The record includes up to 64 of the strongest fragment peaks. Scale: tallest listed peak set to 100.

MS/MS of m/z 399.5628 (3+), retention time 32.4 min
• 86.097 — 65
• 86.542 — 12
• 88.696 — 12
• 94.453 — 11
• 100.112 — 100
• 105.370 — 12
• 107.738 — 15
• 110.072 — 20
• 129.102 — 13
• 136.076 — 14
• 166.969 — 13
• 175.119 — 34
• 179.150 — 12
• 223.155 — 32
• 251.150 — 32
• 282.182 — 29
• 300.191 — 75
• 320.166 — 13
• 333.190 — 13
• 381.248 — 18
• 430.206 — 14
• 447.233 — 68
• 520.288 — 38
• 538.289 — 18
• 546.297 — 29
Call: HISISLVNSAR - 99%
Elemental formula: C51H89N17O16
Monoisotopic mass: 1195.6673 Da
Matched intensity: 67%
Bond coverage: 6 of 10
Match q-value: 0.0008
Protein: Fatty acid synthase subunit beta (ASPBRDRAFT_194025, A0A1L9UV02)
Protein positions: 377-387
Protein's organism: Aspergillus brasiliensis
Observed mass: 1195.667 Da
Order taken from the database: H1-I2, S3-S5, S9-A10
Peak annotations:
86.097 → imm. L/I
110.072 → imm. H
175.119 → y(1)
223.155 → a(2)
251.150 → b(2)
282.182 → internal SLV-H2O
300.191 → internal SLV
320.166 → b(3)-H2O
333.190 → y(3)
430.206 → y(4)-NH3
447.233 → y(4)
520.288 → b(5)-H2O
538.289 → b(5)
546.297 → y(5)

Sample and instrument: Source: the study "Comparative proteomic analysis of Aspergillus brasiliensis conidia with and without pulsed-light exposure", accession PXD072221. The sample derives from Aspergillus brasiliensis CBS 101740. Recorded for this sample: strain: CBS 101740; material: conidia; treatment: pulsed light; dose: 1.24 J/cm2. Peptides were produced with trypsin as the protease. Mass spectrometer used: Q Exactive HF.